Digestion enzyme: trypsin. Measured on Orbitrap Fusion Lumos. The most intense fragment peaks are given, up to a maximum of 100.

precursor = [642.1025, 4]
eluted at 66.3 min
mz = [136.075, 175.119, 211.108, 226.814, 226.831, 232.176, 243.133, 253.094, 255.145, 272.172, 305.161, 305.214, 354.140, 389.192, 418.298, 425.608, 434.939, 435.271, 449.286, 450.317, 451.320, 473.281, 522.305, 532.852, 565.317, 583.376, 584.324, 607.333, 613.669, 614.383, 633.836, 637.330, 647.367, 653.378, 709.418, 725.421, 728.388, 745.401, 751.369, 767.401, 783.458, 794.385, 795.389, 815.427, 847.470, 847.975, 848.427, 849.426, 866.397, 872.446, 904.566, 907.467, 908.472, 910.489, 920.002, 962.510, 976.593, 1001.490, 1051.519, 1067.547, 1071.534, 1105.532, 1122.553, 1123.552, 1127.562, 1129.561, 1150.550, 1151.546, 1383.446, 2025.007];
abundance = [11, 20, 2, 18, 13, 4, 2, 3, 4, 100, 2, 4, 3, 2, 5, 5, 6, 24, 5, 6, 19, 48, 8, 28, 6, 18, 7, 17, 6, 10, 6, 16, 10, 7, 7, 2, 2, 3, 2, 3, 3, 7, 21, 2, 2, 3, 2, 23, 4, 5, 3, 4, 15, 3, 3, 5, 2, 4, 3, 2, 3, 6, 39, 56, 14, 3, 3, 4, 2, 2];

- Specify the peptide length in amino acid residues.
  The peptide is 17 residues long.

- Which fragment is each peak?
  175.119 [y1] | 272.172 [y2] | 728.388 [y6] | 815.427 [y7] | 872.446 [y8] | 1001.490 [y9] | 532.852 [b4++] | 583.376 [b5++] | 434.939 [b6+++] | 709.418 [b7++] | 473.281 [b7+++] | 522.305 [b8+++] | 847.470 [b9++] | 565.317 [b9+++] | 584.324 [b10+++] | 255.145 [y2-NH3] | 910.489 [b11-H2O++] | 354.140 [int(DTH)] | 305.214 [whole tag] | 847.975 [b9++ 13C]

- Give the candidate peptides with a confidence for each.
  {"[+304.2071]-VK[+304.2071]IDTHDFEGSIEVDPR": 0.99}

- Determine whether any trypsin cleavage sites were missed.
  Missed sites: 1, after K2.